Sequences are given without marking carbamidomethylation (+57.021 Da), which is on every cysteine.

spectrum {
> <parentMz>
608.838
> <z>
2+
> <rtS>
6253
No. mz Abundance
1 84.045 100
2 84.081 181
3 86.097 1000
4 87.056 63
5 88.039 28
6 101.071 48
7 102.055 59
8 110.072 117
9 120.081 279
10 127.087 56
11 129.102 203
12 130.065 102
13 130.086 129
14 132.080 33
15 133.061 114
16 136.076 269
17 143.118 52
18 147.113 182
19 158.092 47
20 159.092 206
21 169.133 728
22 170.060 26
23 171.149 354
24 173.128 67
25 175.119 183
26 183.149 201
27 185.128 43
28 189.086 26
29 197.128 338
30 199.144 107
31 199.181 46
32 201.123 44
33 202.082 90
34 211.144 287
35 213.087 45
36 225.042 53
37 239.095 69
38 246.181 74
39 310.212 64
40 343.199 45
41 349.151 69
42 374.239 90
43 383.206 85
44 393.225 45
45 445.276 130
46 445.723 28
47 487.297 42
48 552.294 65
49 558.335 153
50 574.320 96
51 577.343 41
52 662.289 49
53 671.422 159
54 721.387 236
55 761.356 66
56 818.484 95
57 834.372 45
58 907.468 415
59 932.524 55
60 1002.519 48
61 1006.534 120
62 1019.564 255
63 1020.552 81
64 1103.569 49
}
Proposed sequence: IPVWFEAGAVK [almost certain, 99%]
Modifications: none
Molecular formula: C60H89N13O14
Calculated monoisotopic mass: 1215.6652 Da
Bonds covered: 9 of 10
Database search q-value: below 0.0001
Neutral mass: 1215.661 Da
Peak identities: 147.113: y1 | 246.181: y2 | 374.239: y4 | 445.276: y5 | 574.320: y6 | 721.387: y7 | 907.468: y8 | 1006.534: y9 | 552.294: y10++ | 211.144: b2 | 310.212: b3 | 129.102: y1-H2O | 130.086: y1-NH3 | 445.723: y8-NH3++ | 183.149: a2 | 169.133: int. PV-CO | 197.128: int. PV | 383.206: int. PVW | 84.045: immonium E-H2O | 84.081: immonium K-NH3 | 86.097: immonium L/I | 102.055: immonium E | 120.081: immonium F | 159.092: immonium W

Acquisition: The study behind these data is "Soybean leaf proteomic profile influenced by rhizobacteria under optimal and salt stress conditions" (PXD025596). Sample origin: Glycine max. Soybean seeds were inoculated with the rhizobacteria Rhizobium sp. SL42, Hydrogenophaga sp. SL48, or both, with or without Bradyrhizobium japonicum, and grown under optimal or 150 mM NaCl conditions. Leaf proteomes were compared between inoculated and control plants to study growth promotion and salt stress responses. enzyme=trypsin. The data come from Q Exactive HF.